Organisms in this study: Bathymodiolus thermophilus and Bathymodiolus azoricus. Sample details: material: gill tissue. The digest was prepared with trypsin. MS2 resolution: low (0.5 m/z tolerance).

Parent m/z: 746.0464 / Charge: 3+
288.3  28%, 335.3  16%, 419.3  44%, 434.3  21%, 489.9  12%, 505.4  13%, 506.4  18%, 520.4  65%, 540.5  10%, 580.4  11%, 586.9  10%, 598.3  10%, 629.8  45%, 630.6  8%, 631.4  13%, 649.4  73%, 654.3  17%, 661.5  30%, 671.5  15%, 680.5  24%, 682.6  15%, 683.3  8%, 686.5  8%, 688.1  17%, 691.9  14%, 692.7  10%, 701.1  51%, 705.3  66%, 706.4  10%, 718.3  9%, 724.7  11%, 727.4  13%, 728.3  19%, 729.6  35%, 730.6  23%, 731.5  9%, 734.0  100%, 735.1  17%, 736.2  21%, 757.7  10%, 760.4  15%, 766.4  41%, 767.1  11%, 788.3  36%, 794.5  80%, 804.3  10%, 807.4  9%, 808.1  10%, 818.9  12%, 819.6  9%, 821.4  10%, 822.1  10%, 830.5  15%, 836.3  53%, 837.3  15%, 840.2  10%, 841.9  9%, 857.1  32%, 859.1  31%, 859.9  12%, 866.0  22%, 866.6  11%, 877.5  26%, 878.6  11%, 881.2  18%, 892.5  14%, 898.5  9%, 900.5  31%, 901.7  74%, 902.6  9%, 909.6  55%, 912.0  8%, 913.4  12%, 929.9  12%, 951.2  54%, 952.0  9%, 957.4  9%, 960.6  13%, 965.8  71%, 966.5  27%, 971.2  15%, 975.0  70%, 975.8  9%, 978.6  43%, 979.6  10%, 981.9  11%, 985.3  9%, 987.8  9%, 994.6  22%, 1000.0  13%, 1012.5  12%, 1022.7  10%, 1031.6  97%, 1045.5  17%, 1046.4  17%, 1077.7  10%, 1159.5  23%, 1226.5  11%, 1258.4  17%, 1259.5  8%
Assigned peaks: 1031.6 b18²⁺, 794.5 b14²⁺, 649.4 y5, 975.0 b17²⁺, 705.3 b6, 520.4 y4, 909.6 b16²⁺, 836.3 b7, 701.1 y12²⁺, 629.8 b11²⁺, 419.3 y3, 978.6 y8, 766.4 y13²⁺, 900.5 b16-H2O²⁺, 859.1 b15²⁺, 288.3 y2, 877.5 y7, 680.5 b12²⁺, 866.0 y15²⁺, 506.4 b4, 837.3 b7 iso1, 830.5 y14²⁺, 960.6 y8-H2O, 631.4 y5-H2O, 580.4 b10²⁺, 878.6 y7 iso1, 706.4 b6 iso1, 1077.7 y9, 979.6 y8 iso1
Peptide matches:
  YNDIAQMPIIVTEVETMLR [0.90]
Calculated monoisotopic mass: 2235.1279 Da | Cleavages seen: 12 of 18 | Precursor neutral mass: 2235.117 Da | Residues whose order the peaks leave open: Y1-I4, P8-I10, E13-V14